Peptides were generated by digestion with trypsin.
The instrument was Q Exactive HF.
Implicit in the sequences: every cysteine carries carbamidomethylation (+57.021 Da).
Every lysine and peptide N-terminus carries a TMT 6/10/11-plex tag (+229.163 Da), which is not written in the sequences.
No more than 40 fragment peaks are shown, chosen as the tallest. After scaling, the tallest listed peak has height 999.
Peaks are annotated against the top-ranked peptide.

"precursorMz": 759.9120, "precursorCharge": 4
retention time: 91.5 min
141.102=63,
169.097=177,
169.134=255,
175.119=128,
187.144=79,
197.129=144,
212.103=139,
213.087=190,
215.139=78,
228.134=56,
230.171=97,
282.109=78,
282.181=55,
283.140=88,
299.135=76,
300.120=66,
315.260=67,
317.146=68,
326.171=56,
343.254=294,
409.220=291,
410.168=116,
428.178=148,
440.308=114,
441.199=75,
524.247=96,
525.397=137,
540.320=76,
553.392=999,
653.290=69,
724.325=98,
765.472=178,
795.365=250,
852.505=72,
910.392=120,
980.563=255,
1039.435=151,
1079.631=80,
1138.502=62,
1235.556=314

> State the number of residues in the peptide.
The peptide is 26 residues long.

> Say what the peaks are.
175.119 y1 +R | 409.220 y3 +YA | 524.247 y4 +D | 653.290 y5 +E | 724.325 y6 +A | 795.365 y7 +A | 910.392 y8 +D | 1039.435 y9 +E | 1138.502 y10 +V | 1235.556 y11 +P | 343.254 b1 +L | 440.308 b2 +P | 553.392 b3 +I | 765.472 b5 +PD | 852.505 b6 +S | 980.563 b7 +Q | 1079.631 b8 +V | 315.260 a1 | 525.397 a3 | 141.102 int. PA-CO | 169.097 int. PA | 169.134 int. PV-CO | 187.144 int. LT-CO | 197.129 int. PV | 212.103 int. NP | 213.087 int. PD | 215.139 int. LT | 228.134 int. QV | 282.109 int. PDS-H2O | 282.181 int. PAL | 283.140 int. NPA | 300.120 int. PDS | 326.171 int. IPD | 428.178 int. PDSQ | 441.199 int. PVED | 230.171 tag ion

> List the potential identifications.
LPIPDSQVLTINPALPVEDAAEDYAR (confidence 0.99)

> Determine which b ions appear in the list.
b1, b2, b3, b5, b6, b7 and b8.

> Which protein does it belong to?
6-phosphogluconolactonase (Pgls, Q9CQ60), residues 103 to 128.

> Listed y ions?
y1, y3, y4, y5, y6, y7, y8, y9, y10 and y11.

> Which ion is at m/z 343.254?
Identity of m/z 343.254: b1 - the first residue (L), charge 1+.